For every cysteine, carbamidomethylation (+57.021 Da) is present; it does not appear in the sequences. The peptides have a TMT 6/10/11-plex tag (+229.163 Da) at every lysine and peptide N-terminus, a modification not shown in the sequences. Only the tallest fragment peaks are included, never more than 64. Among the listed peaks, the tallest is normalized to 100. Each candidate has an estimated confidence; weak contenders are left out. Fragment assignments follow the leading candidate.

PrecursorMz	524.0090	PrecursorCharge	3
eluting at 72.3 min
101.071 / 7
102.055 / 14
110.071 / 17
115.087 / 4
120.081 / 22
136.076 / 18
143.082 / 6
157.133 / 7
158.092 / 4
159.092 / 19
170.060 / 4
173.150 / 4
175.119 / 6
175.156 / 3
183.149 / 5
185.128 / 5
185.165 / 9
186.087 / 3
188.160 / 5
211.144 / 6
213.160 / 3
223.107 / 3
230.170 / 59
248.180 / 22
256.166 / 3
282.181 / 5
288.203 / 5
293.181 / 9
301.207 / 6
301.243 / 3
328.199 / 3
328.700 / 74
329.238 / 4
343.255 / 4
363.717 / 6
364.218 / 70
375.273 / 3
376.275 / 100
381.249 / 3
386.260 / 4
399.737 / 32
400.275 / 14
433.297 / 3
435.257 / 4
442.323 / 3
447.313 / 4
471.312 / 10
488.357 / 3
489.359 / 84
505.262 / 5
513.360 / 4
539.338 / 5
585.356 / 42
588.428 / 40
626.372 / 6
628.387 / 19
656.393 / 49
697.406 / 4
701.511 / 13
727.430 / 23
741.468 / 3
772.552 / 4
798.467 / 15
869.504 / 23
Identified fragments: 376.28 (y1), 489.36 (y2), 230.17 (cleaved tag), 656.39 (b5), 585.36 (b4), 588.43 (y3), 869.50 (b8), 727.43 (b6), 798.47 (b7), 400.28 (b2), 701.51 (y4), 471.31 (b3), 185.17 (int. LV-28), 157.13 (int. AL-28), 143.08 (int. AA), 301.21 (b1), 185.13 (int. AL), 772.55 (y5), 115.09 (int. AA-28), 158.09 (int. AN-28), 186.09 (int. AN), 213.16 (int. LV), 256.17 (int. AAL)
Sequences that fit:
1. AVANAAAALVLK (prob. 99%)
Calculated mass: 1569.0020 Da
Share of listed intensity explained: 54%
Backbone bonds with an ion: 11 of 11
Protein match: Talin 1 (TLN1, I3K0F0)
Taxon: Oreochromis niloticus
Measured neutral mass: 1569.005 Da
Likely interfering peptide: VIADLEASYK, charge 3, m/z 522.98; its peaks: 442.32 (b2), 513.36 (b3), 539.34 (y2), 626.37 (y3), 628.39 (b4), 697.41 (y4), 741.47 (b5)

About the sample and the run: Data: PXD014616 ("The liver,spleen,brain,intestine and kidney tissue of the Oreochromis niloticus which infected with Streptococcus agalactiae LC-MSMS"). This one is from Oreochromis niloticus niloticus. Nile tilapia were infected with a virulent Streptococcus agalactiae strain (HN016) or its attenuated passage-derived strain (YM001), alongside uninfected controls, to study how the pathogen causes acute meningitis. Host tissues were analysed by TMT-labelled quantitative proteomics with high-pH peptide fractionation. Experimental condition: fraction: 10. The digestion used trypsin. MS instrument: Q Exactive | fragmentation: HCD.